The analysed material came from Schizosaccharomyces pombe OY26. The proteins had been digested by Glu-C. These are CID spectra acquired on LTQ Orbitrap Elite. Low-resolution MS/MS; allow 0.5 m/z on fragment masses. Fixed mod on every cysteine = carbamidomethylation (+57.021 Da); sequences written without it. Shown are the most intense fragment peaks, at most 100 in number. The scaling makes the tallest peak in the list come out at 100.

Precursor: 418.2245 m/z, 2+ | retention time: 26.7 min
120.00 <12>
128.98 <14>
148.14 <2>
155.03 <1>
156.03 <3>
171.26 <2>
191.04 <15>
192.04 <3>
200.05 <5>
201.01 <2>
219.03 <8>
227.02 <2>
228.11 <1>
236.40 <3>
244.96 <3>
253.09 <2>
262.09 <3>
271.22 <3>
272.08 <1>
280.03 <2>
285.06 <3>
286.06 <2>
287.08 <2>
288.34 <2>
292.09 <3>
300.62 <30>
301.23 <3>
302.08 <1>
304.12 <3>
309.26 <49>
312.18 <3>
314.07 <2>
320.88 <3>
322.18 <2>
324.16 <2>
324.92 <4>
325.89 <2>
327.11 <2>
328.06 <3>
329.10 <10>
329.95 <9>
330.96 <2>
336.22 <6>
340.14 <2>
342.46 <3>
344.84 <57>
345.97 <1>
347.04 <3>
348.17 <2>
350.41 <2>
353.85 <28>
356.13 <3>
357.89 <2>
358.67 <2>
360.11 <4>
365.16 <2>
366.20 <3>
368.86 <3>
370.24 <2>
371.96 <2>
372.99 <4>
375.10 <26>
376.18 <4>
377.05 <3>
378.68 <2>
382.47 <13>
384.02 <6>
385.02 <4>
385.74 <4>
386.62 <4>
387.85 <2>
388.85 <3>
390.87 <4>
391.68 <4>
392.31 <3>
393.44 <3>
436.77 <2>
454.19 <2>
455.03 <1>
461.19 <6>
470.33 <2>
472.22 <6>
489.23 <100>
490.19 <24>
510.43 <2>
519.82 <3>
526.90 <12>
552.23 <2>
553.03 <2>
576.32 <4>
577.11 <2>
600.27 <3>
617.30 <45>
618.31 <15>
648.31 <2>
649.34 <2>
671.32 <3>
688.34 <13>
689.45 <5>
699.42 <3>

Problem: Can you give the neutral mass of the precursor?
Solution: Taking the proton mass 1.00728 off the m/z and then multiplying by 2 gives 834.434 Da.

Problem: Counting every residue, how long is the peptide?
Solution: 7 residues in total.

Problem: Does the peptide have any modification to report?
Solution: None.

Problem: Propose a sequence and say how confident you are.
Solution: FAKNARE
ID confidence: 0.99

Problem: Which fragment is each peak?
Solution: 304.12 = y2; 375.10 = y3; 489.23 = y4; 617.30 = y5; 309.26 = y5++; 219.03 = b2; 461.19 = b4; 472.22 = y4-NH3; 600.27 = y5-NH3; 329.10 = b3-H2O; 191.04 = a2; 344.84 = y6++ or b6++; 688.34 = y6 or b6; 376.18 = y3 iso1; 490.19 = y4 iso1; 618.31 = y5 iso1

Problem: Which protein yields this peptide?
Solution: Uncharacterized oxidoreductase C8E4.04 (SPBC8E4.04, O42888), residues 6 to 12.